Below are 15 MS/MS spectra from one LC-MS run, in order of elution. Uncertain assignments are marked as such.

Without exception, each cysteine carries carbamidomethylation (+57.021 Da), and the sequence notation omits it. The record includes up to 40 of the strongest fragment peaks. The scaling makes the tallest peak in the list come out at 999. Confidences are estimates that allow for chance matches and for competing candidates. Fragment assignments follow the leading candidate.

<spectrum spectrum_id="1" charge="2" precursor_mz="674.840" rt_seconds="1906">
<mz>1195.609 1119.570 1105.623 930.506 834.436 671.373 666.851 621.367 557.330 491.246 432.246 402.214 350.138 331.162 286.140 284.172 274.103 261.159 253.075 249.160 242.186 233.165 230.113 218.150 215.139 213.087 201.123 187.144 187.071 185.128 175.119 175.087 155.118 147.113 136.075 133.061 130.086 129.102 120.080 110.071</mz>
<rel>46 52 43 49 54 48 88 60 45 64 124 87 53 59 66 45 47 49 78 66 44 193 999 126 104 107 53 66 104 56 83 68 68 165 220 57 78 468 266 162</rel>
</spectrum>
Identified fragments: 133.061 (y1), 136.075 (immonium Y), 187.071 (b2), 213.087 (y2-17), 230.113 (y2), 286.140 (b3), 331.162 (y3), 1119.570 (b10)
Candidate peptides:
1. GEVYNKVDLTPN: likely

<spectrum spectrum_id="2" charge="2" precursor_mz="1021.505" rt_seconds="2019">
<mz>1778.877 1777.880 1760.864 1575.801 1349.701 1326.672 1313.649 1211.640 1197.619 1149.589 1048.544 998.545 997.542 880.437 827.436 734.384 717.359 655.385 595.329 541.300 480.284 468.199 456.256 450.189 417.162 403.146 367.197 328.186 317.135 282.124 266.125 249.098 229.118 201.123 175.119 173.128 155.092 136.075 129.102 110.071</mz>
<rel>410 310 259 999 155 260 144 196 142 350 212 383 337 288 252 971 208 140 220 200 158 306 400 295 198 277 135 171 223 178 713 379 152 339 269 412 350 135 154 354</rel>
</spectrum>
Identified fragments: 110.071 (immonium H), 129.102 (y1-18), 173.128 (a2), 201.123 (b2), 403.146 (int TGED), 456.256 (y4), 827.436 (y9), 997.542 (y11), 998.545 (y11 M+1), 1211.640 (y13), 1326.672 (y14)
Candidate peptides:
1. TVTGEDIDAE[Methyl]GLGGASVHATK: unlikely
2. TVTGEDID[Methyl]AEGLGGASVHATK: unlikely

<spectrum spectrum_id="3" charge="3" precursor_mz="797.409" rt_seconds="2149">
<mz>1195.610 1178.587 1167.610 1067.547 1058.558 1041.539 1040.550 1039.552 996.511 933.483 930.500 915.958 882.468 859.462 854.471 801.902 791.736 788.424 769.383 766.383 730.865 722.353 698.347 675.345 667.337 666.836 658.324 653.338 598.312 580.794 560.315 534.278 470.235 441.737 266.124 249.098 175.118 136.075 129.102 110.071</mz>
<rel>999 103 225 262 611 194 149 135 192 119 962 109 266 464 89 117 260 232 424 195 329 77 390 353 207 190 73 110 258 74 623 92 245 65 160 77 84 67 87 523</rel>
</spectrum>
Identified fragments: 110.071 (immonium H), 175.118 (y1), 266.124 (int QH), 441.737 (b8^2+), 470.235 (b4), 534.278 (b10^2+), 560.315 (y5), 598.312 (b11^2+), 653.338 (y12-18^2+), 666.836 (b12^2+), 667.337 (b12^2+ M+1), 675.345 (y6), 698.347 (b6), 722.353 (b13-17^2+), 730.865 (b13^2+), 766.383 (b14^2+), 769.383 (b7), 788.424 (y7), 791.736 (precursor-17^3+), 801.902 (b15^2+), 854.471 (a8), 859.462 (y8), 882.468 (b8), 915.958 (b17^2+), 930.500 (y9), 996.511 (b9), 1039.552 (a10), 1040.550 (y10-18), 1041.539 (y10-17), 1058.558 (y10), 1067.547 (b10), 1167.610 (a11), 1178.587 (b11-17), 1195.610 (b11)
Candidate peptides:
1. RTPDLDAINAQHQAALDALNSR: confident
Mods: none
Calculated monoisotopic mass: 2389.2098 Da
Species: Prevotella intermedia
Residues the ladder does not order: R1-D4, L5-D6, A18-S21

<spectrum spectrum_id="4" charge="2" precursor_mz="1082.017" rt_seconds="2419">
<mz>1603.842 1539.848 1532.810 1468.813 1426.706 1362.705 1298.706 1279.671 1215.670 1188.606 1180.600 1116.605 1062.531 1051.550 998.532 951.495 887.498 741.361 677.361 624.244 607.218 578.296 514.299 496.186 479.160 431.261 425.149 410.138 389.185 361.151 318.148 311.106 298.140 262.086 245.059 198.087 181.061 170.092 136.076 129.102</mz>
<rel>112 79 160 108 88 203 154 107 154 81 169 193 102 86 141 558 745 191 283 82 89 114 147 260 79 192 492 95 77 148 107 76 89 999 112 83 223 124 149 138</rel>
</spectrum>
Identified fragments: 129.102 (y1-18), 136.076 (immonium Y), 198.087 (b2-64), 245.059 (b2-17), 262.086 (b2), 311.106 (int M[Oxidation]Y), 361.151 (b3-64), 425.149 (b3), 431.261 (y5), 479.160 (b4-17), 496.186 (b4), 607.218 (b6-17), 624.244 (b6), 1426.706 (y13)
Candidate peptides:
1. NM[Oxidation]YAAGIM[Dioxidation]VTQPIYMGGGIK: unlikely
2. NM[Oxidation]YAAGIMVTQPIYM[Dioxidation]GGGIK: unlikely
3. NMYAAGIM[Dioxidation]VTQPIYM[Oxidation]GGGIK: unlikely

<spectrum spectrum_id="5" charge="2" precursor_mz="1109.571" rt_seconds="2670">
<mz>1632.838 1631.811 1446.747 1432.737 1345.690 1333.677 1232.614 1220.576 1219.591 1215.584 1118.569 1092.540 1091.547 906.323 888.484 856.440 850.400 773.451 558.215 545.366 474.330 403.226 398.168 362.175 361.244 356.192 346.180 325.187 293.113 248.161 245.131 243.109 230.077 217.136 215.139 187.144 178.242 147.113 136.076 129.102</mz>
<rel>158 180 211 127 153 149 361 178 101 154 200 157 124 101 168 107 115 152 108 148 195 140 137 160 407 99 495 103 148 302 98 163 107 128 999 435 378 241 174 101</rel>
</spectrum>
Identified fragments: 129.102 (y1-18), 147.113 (y1), 187.144 (a2), 215.139 (b2), 217.136 (int LM-28), 230.077 (int DN), 243.109 (int QN), 245.131 (int LM), 248.161 (y2), 346.180 (b3), 356.192 (int LQN), 361.244 (y3), 474.330 (y4), 545.366 (y5), 773.451 (y7), 888.484 (y8), 1118.569 (y10), 1215.584 (y11-17), 1232.614 (y11), 1345.690 (y12), 1446.747 (y13), 1631.811 (y15)
Candidate peptides:
1. TLMLQNATINSE[Methyl]DNNAILTK: probable
Mods: methylation on E12
Calculated monoisotopic mass: 2217.1311 Da
Residues the ladder does not order: T1-L2, L4-Q5, N6-A7, S11-E12

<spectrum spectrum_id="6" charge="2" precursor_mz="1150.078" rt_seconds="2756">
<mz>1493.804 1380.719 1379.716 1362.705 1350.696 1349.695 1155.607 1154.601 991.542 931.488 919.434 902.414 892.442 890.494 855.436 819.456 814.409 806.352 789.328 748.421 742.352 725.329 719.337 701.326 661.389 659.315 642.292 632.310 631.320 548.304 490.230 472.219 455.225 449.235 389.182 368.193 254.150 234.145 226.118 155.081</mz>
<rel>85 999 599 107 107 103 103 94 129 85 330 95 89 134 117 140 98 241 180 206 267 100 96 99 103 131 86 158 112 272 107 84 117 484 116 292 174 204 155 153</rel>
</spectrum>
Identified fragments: 155.081 (b2), 226.118 (int PQ), 234.145 (y2), 254.150 (b3), 368.193 (b4), 389.182 (int PQY), 449.235 (y4), 455.225 (b5), 490.230 (int PQYT), 548.304 (y5), 631.320 (a7), 642.292 (b7-17), 659.315 (b7), 661.389 (y6), 742.352 (b8-64), 748.421 (y7), 789.328 (b8-17), 806.352 (b8), 819.456 (y8), 855.436 (b9-64), 890.494 (y9), 902.414 (b9-17), 919.434 (b9), 991.542 (y10), 1154.601 (y11), 1155.607 (y11 M+1), 1379.716 (y13), 1380.719 (y13 M+1)
Candidate peptides:
1. PGVNSGFM[Oxidation]IPQYTAASIVSQSK selected as M+1: probable
Mods: oxidation on M8
Calculated monoisotopic mass: 2297.1362 Da
Residues the ladder does not order: P1-G2, G6-F7, P10-Q11, S19-Q20, S21-K22

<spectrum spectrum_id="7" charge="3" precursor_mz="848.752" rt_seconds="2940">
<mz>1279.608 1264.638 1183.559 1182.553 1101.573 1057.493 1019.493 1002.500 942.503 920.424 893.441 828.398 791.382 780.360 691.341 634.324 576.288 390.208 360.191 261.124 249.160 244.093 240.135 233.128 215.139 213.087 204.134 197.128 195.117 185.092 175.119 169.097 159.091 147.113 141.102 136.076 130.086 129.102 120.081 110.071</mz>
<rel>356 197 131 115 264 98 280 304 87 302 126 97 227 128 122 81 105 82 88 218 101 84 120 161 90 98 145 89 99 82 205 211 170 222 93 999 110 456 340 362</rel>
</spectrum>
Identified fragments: 110.071 (immonium H), 120.081 (immonium F), 136.076 (immonium Y), 159.091 (immonium W), 175.119 (y1), 233.128 (int YP-28), 249.160 (a2), 261.124 (int YP), 360.191 (int VYP), 390.208 (y4), 576.288 (y5), 791.382 (y7), 920.424 (y8), 1002.500 (b8), 1019.493 (y9), 1101.573 (b9), 1182.553 (y10), 1183.559 (y10 M+1), 1264.638 (b10), 1279.608 (y11)
Candidate peptides:
1. YLLQHAFEVYPYVESQWAGSR selected as M+1: confident
Mods: none
Calculated monoisotopic mass: 2542.2281 Da
Residues the ladder does not order: Y1-E8, S15-Q16, A18-S20

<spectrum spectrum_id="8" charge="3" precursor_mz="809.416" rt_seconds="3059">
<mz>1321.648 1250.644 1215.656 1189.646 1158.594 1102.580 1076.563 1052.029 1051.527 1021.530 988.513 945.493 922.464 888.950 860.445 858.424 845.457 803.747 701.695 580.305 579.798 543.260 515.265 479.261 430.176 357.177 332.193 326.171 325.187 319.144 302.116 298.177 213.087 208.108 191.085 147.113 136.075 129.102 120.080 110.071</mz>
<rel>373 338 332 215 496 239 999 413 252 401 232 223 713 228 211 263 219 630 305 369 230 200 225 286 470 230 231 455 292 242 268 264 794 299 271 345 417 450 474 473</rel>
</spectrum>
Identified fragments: 110.071 (immonium H), 120.080 (immonium F), 129.102 (y1-18), 136.075 (immonium Y), 147.113 (y1), 208.108 (b2-18), 213.087 (int PD), 325.187 (b3), 326.171 (int PDI), 332.193 (y3), 357.177 (int VNE[Methyl]), 479.261 (y4), 579.798 (y10^2+), 580.305 (y5), 803.747 (precursor-17^3+), 845.457 (b8-18), 858.424 (b15-18^2+), 888.950 (y15^2+), 922.464 (y8), 945.493 (y16^2+), 988.513 (b9-18), 1021.530 (y9), 1051.527 (y18^2+), 1052.029 (y18^2+ M+1), 1158.594 (y10), 1250.644 (b11-18), 1321.648 (y11)
Candidate peptides:
1. QPVPDIVNE[Methyl]VYHVNDLTFGQK: probable
Mods: methylation on E9
Calculated monoisotopic mass: 2425.2278 Da
Residues the ladder does not order: Q1-V3, P4-D5, V7-V10, N14-L16, G19-Q20

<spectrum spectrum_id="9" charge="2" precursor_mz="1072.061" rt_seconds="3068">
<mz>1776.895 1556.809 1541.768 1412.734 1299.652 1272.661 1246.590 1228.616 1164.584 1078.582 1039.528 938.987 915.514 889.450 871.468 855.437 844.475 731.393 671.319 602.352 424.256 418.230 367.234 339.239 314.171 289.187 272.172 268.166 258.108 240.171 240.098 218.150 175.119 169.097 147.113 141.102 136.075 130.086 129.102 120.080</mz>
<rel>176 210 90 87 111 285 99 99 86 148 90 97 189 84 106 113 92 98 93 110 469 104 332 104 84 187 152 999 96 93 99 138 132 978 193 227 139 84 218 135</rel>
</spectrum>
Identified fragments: 129.102 (y1-18), 130.086 (y1-17), 136.075 (immonium Y), 141.102 (a2), 147.113 (y1), 169.097 (b2), 218.150 (y2), 240.171 (a3), 268.166 (b3), 289.187 (y3), 314.171 (int AIE), 339.239 (a4), 367.234 (b4), 418.230 (y4), 424.256 (b5), 602.352 (y6), 731.393 (y7), 844.475 (y8), 871.468 (b9), 915.514 (y9), 1078.582 (y10), 1228.616 (b12), 1272.661 (y12), 1299.652 (b13), 1412.734 (b14), 1541.768 (b15), 1556.809 (y15), 1776.895 (y17)
Candidate peptides:
1. [Delta:H(2)C(2)]-AAVVGYGNIGHYAIEALEAAK: probable
Mods: an acetaldehyde adduct on the N-terminus
Calculated monoisotopic mass: 2142.1110 Da
Residues the ladder does not order: A1-A2, G7-I9, G10-H11, A16-L17

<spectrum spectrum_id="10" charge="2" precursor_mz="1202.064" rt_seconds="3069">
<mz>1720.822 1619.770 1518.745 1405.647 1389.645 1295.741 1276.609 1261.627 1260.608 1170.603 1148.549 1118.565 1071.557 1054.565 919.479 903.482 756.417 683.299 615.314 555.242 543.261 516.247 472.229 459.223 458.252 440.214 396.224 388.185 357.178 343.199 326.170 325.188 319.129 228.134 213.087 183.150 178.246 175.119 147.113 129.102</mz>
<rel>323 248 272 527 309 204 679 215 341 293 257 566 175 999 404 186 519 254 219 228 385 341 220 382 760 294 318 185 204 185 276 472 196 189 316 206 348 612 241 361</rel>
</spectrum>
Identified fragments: none
Candidate peptides: no confident match

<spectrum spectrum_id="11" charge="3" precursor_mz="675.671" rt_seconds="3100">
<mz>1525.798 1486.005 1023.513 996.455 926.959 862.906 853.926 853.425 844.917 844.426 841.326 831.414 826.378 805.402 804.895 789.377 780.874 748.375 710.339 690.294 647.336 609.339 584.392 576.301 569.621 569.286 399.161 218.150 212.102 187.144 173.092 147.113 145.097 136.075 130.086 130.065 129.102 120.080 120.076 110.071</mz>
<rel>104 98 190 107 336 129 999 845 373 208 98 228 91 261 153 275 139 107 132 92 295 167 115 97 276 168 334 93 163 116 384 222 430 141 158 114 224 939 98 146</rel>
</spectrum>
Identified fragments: 120.080 (immonium F), 129.102 (y1-18), 130.086 (y1-17), 145.097 (y3^2+), 147.113 (y1), 173.092 (b2), 212.102 (int PN), 218.150 (y2), 569.286 (y17^3+), 569.621 (y17^3+ M+1), 576.301 (y6), 647.336 (y7), 804.895 (y16^2+), 805.402 (y16^2+ M+1), 844.426 (y17-18^2+), 844.917 (y17-17^2+), 853.425 (y17^2+), 853.926 (y17^2+ M+1), 926.959 (y18^2+)
Candidate peptides:
1. TAFPNLDVVVGNIATGEAAK, carrying a calcium ion in place of two protons (+37.947 Da) at an undetermined site: possible

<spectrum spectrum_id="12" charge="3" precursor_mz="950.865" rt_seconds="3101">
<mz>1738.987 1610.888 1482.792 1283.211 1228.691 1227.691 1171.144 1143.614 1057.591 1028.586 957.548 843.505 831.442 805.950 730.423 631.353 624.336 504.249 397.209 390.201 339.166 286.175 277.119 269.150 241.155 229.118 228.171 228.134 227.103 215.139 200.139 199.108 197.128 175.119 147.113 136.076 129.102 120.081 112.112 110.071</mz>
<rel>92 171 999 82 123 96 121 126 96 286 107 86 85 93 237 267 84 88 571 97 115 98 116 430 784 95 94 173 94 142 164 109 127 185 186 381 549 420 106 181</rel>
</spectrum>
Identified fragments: 120.081 (immonium F), 175.119 (y1), 199.108 (int PE-28), 200.139 (int IN-28), 227.103 (int PE), 228.134 (int IN), 228.171 (int VK), 229.118 (int EV), 241.155 (a2), 269.150 (b2), 277.119 (int FE), 390.201 (int IFE), 397.209 (b3), 504.249 (int NIFE), 624.336 (b5), 631.353 (y6), 730.423 (y7), 805.950 (y15^2+), 843.505 (y8), 957.548 (y9), 1028.586 (y10), 1057.591 (y19^2+), 1143.614 (y11), 1171.144 (y21^2+), 1227.691 (y22^2+), 1283.211 (y23-17^2+), 1482.792 (y14), 1610.888 (y15), 1738.987 (y16)
Candidate peptides:
1. [Delta:H(2)C(2)]-EIQINIFEVKKPELDANIVGTNIAR: probable
Mods: an acetaldehyde adduct on the N-terminus
Calculated monoisotopic mass: 2849.5651 Da
Residues the ladder does not order: E1-I2, F7-V9, P12-L14, G20-A24

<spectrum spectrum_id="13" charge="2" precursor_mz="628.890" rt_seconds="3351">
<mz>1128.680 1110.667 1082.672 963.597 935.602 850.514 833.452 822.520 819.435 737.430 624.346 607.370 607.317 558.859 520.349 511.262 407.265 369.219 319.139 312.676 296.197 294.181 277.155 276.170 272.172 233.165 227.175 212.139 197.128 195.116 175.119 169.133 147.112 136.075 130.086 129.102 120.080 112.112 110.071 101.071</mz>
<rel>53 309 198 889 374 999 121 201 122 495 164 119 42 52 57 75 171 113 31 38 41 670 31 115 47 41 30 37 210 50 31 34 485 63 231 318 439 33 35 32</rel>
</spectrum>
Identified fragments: 120.080 (immonium F), 129.102 (y1-18), 130.086 (y1-17), 147.112 (y1), 212.139 (a2), 227.175 (int IL), 276.170 (y2-18), 277.155 (y2-17), 294.181 (y2), 312.676 (b5^2+), 369.219 (b6^2+), 407.265 (y3), 511.262 (b4), 520.349 (y4), 558.859 (y9^2+), 607.317 (b5-17), 624.346 (b5), 737.430 (b6), 822.520 (a7), 850.514 (b7), 935.602 (a8), 963.597 (b8), 1082.672 (a9), 1110.667 (b9)
Candidate peptides:
1. [Delta:H(2)C(2)]-NVRDILLLFK: likely

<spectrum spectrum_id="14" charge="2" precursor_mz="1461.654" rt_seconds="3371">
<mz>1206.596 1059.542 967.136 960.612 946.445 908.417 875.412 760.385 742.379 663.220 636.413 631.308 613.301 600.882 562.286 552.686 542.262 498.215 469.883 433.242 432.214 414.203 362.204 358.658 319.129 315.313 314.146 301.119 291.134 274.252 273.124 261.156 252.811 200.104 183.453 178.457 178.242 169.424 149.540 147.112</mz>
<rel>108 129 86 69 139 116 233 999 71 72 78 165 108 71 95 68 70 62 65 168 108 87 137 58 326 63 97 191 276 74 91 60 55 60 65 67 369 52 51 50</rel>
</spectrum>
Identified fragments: 147.112 (y1), 200.104 (int QA), 261.156 (y2), 291.134 (a2), 301.119 (b2-18), 314.146 (int QAN), 319.129 (b2), 362.204 (y3), 414.203 (b3-18), 432.214 (b3), 433.242 (y4), 542.262 (b4-18), 562.286 (y5), 613.301 (b5-18), 631.308 (b5), 742.379 (y7-18), 760.385 (y7), 875.412 (y8), 908.417 (b7), 946.445 (y9), 1059.542 (y10), 1206.596 (y11)
Candidate peptides:
1. [Acetyl]-EFIQANYTGYDGDAEFLADPTEATNK: likely

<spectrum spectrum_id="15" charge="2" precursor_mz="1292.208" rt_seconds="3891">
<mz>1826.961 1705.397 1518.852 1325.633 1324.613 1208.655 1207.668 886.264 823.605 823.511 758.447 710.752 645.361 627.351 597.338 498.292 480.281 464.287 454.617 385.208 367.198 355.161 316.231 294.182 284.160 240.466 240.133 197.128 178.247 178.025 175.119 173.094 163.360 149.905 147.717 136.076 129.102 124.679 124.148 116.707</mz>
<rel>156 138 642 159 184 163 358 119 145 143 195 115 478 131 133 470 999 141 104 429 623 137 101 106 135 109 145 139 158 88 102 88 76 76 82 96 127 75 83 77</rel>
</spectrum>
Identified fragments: 129.102 (y1-18), 136.076 (immonium Y), 284.160 (b3), 367.198 (b4-18), 385.208 (b4), 480.281 (b5-18), 498.292 (b5), 597.338 (y5), 627.351 (b6-18), 645.361 (b6), 758.447 (b7), 823.511 (y7), 1207.668 (y11), 1518.852 (y14)
Candidate peptides:
1. [Acetyl]-AGLTLFLGSYPITPATDILHELAK: possible

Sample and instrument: The sample is from Prevotella intermedia ATCC 25611 = DSM 20706. Recorded for this sample: strain: ATCC 25611; medium: brain-heart infusion and tryptic soy broth with hemin, vitamin K and cysteine; time: 24 h growth. Digestion enzyme: trypsin. Instrument = Orbitrap Fusion Lumos.